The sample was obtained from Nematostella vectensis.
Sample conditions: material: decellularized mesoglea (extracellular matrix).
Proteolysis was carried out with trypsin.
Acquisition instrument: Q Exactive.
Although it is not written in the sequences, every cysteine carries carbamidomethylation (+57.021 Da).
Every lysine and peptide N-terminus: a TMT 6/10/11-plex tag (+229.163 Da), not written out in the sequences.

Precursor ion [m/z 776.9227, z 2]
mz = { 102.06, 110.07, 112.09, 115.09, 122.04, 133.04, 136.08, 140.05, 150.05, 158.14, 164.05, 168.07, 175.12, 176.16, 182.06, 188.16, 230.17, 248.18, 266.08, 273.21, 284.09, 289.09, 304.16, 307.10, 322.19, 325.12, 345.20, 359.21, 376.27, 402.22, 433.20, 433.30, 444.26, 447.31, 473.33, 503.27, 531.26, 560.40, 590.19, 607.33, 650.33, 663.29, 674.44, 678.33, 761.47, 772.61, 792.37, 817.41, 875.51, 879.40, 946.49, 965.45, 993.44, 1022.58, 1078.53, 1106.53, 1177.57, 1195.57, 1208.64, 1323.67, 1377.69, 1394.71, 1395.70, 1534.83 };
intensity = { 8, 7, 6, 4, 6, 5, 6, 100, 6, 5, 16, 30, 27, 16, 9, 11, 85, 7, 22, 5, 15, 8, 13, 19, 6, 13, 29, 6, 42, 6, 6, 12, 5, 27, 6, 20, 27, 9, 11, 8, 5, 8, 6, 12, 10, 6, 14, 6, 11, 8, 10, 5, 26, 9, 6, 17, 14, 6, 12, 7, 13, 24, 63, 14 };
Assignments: 102.06 E immonium | 230.17 intact tag | 345.20 b1+ | 376.27 y1+ | 402.22 b2+ | 447.31 y2+ | 503.27 a3+ | 531.26 b3+ | 560.40 y3+ | 650.33 a4+ | 674.44 y4+ | 678.33 b4+ | 761.47 y5+ | 792.37 b5+ | 875.51 y6+ | 879.40 b6+ | 965.45 a7+ | 993.44 b7+ | 1022.58 y7+ | 1078.53 a8+ | 1106.53 b8+ | 1177.57 b9+ | 1208.64 y9+
ID: DGEFNSNIAK (99%)
Mods: only the fixed ones
Monoisotopic mass: 1551.8299 Da
Error: +0.6 ppm
Cleavages seen: 9 of 9
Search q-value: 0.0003
Source protein: Poly [ADP-ribose] polymerase (NEMVEDRAFT_v1g88355, A7RNW1)
Protein positions: 414-423
Precursor neutral mass: 1551.831 Da
Order not fixed by the main ion series: none